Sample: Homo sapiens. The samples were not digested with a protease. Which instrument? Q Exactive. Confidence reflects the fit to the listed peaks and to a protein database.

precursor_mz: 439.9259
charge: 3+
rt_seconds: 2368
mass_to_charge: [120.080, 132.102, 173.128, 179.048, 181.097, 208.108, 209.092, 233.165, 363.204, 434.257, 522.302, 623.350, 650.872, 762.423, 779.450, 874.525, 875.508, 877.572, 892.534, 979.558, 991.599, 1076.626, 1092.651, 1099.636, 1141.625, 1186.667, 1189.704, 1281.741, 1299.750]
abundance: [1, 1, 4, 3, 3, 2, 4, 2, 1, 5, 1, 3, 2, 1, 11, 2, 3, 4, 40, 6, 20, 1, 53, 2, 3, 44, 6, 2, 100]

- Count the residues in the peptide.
  Residues: 11.

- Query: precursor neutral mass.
  The calculation (m/z − 1.00728) × 3 returns 1316.756 Da.

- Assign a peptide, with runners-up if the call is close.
  QPTVLRTFRSL, 99%

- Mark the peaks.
  y1 = 132.10 | y4 = 522.30 | y5 = 623.35 | y6 = 779.45 | y7 = 892.53 | y8 = 991.60 | y9 = 1092.65 | y10 = 1189.70 | b9 = 1099.64 | b10 = 1186.67 | y6-NH3 = 762.42 | y7-H2O = 874.53 | y7-NH3 = 875.51 | b2-H2O = 208.11 | b2-NH3 = 209.09 | F immonium = 120.08